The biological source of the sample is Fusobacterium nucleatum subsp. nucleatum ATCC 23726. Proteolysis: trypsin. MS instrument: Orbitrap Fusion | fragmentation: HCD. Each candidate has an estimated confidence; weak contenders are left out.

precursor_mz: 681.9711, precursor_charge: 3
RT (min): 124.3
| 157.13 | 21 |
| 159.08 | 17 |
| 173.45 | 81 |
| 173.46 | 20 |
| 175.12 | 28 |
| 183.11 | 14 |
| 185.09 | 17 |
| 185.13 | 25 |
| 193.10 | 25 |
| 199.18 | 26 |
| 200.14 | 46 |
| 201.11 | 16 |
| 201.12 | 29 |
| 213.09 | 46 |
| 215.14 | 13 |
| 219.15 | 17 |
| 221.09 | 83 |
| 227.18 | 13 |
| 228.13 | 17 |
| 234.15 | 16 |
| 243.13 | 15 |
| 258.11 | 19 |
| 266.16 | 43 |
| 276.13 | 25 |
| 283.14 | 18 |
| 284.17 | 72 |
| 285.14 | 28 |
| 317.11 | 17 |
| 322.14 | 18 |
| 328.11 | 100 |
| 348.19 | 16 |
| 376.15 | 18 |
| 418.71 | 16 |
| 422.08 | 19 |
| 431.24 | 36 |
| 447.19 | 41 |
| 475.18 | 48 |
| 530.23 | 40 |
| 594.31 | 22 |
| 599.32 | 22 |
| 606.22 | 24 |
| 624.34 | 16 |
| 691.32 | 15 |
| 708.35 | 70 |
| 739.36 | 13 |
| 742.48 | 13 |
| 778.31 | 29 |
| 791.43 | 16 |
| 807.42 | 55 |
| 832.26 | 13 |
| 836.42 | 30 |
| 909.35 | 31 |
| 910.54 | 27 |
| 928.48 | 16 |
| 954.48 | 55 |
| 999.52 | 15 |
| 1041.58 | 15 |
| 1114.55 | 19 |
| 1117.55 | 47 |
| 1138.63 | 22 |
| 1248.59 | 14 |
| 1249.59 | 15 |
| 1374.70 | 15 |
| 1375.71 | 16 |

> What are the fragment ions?
193.10 -> a2; 221.09 -> b2; 266.16 -> y2-H2O; 284.17 -> y2; 322.14 -> b3; 328.11 -> PDD internal; 431.24 -> y3; 475.18 -> PDDF internal; 594.31 -> y4; 606.22 -> PDDFM internal; 691.32 -> y5-NH3; 708.35 -> y5; 778.31 -> b7-H2O; 807.42 -> y6; 909.35 -> b8-H2O; 954.48 -> y7; 1117.55 -> y8; 1248.59 -> y9; 1249.59 -> y9 iso1

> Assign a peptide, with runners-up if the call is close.
YGTPDDFMYFVNYFHK
P(correct): 0.99
Other candidates: none found

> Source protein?
1,4-alpha-glucan branching enzyme GlgB (glgB, Q8RF62), residues 210 to 225.

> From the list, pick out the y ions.
y2, y3, y4, y5, y6, y7, y8 and y9.

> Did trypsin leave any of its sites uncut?
No site was missed.

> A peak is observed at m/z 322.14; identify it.
m/z 322.14 is identified as b3, representing the first 3 residues (YGT), charge 1+.